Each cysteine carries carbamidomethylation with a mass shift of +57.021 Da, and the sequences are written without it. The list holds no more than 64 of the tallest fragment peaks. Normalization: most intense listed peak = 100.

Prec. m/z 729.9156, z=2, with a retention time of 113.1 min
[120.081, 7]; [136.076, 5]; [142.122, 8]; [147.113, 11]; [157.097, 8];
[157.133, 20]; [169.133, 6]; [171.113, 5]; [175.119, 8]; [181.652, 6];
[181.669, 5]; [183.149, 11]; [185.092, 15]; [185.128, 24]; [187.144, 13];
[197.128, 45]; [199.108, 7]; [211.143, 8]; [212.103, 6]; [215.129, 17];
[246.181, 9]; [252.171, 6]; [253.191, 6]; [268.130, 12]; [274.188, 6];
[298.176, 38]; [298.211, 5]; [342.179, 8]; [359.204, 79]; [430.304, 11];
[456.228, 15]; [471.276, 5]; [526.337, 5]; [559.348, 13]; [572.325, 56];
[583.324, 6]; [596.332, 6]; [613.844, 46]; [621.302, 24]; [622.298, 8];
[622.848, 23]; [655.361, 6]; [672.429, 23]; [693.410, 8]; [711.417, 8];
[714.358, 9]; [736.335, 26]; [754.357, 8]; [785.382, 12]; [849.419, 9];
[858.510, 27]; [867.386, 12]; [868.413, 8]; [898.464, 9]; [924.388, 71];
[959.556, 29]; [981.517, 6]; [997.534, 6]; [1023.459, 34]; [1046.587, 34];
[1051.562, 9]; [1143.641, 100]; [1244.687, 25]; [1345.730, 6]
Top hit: LTTPSTWLEALVK
Estimated confidence: 0.99
Intensity explained: 49%; Cleavages seen: 11 of 12; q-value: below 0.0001; Source protein: Conserved protein (Rv3210c, O05856); Protein positions: 101-113; Precursor neutral mass: 1457.817 Da; Residues whose order the peaks leave open: A10-L11
Fragment matches:
[120.081, 7] = ?; [136.076, 5] = ?; [142.122, 8] = ?; [147.113, 11] = y1; [157.097, 8] = int(PS-CO);
[157.133, 20] = ?; [169.133, 6] = ?; [171.113, 5] = int(TP-CO); [175.119, 8] = ?; [181.652, 6] = ?;
[181.669, 5] = ?; [183.149, 11] = ?; [185.092, 15] = int(PS); [185.128, 24] = ?; [187.144, 13] = a2;
[197.128, 45] = b2-H2O; [199.108, 7] = int(TP); [211.143, 8] = ?; [212.103, 6] = ?; [215.129, 17] = ?;
[246.181, 9] = y2; [252.171, 6] = ?; [253.191, 6] = ?; [268.130, 12] = ?; [274.188, 6] = ?;
[298.176, 38] = b3-H2O; [298.211, 5] = ?; [342.179, 8] = ?; [359.204, 79] = ?; [430.304, 11] = y4;
[456.228, 15] = ?; [471.276, 5] = y8-H2O 2+; [526.337, 5] = ?; [559.348, 13] = y5; [572.325, 56] = y10 2+;
[583.324, 6] = ?; [596.332, 6] = ?; [613.844, 46] = y11-H2O 2+; [621.302, 24] = ?; [622.298, 8] = ?;
[622.848, 23] = y11 2+; [655.361, 6] = ?; [672.429, 23] = y6; [693.410, 8] = ?; [711.417, 8] = ?;
[714.358, 9] = ?; [736.335, 26] = ?; [754.357, 8] = ?; [785.382, 12] = ?; [849.419, 9] = ?;
[858.510, 27] = y7; [867.386, 12] = ?; [868.413, 8] = ?; [898.464, 9] = ?; [924.388, 71] = ?;
[959.556, 29] = y8; [981.517, 6] = ?; [997.534, 6] = ?; [1023.459, 34] = ?; [1046.587, 34] = y9;
[1051.562, 9] = ?; [1143.641, 100] = y10; [1244.687, 25] = y11; [1345.730, 6] = y12
Probably co-isolated: ALLPIMNPGGSIVGMDFDPSR (3+), giving 175.119: y1, 185.128: b2, 298.211: b3, 359.204: y3, 621.302: y5, 924.388: y8, 1023.459: y9, 1051.562: b11

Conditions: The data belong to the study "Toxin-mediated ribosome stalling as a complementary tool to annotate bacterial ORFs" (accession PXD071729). The sample originates from Mycobacterium tuberculosis H37Rv. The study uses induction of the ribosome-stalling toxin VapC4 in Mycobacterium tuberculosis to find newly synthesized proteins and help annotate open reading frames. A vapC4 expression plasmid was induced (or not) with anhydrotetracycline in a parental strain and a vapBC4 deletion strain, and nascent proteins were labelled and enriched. Enzyme used for proteolysis: trypsin. Source instrument: Orbitrap Eclipse.